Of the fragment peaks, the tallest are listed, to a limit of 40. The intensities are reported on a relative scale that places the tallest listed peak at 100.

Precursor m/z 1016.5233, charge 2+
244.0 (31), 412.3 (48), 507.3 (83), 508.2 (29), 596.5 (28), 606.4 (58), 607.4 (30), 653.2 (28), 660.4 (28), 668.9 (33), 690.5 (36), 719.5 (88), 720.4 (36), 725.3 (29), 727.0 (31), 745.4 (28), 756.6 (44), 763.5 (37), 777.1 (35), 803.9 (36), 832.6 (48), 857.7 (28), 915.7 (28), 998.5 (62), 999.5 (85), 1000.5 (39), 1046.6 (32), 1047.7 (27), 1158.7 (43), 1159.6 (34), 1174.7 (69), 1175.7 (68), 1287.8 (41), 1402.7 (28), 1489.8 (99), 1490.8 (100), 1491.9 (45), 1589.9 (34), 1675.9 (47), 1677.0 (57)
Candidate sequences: {"DAGLSVSDIQDVILVGGMSR": "very high, 99%"}
Formula: C85H146N24O31S; Theoretical neutral mass: 2031.0307 Da; Precursor mass error: +0.7 ppm; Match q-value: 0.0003; Residues the ladder does not order: D1-G3, S5-V6, D11-V12, G16-R20
What each peak is:
244.0 31 b3
412.3 48 unassigned
507.3 83 y5
508.2 29 y5 isotope
596.5 28 unassigned
606.4 58 y6
607.4 30 y6 isotope
653.2 28 unassigned
660.4 28 unassigned
668.9 33 unassigned
690.5 36 unassigned
719.5 88 y7
720.4 36 y7 isotope
725.3 29 unassigned
727.0 31 unassigned
745.4 28 b8
756.6 44 unassigned
763.5 37 unassigned
777.1 35 unassigned
803.9 36 unassigned
832.6 48 y8
857.7 28 unassigned
915.7 28 unassigned
998.5 62 unassigned
999.5 85 unassigned
1000.5 39 unassigned
1046.6 32 y10
1047.7 27 unassigned
1158.7 43 unassigned
1159.6 34 unassigned
1174.7 69 y11
1175.7 68 unassigned
1287.8 41 y12
1402.7 28 y13
1489.8 99 y14
1490.8 100 y14 isotope
1491.9 45 unassigned
1589.9 34 unassigned
1675.9 47 y16
1677.0 57 y16 isotope

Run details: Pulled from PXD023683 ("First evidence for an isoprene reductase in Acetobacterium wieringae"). Experimental condition: organism: enrichment culture (Acetobacterium wieringae and Comamonas sp.); material: cells; medium: H2/bicarbonate minimal medium; treatment: isoprene; time: 10 days. The digest was prepared with trypsin. Instrument: Orbitrap Fusion Lumos (fragmentation by HCD). MS2 resolution: low (0.5 m/z tolerance).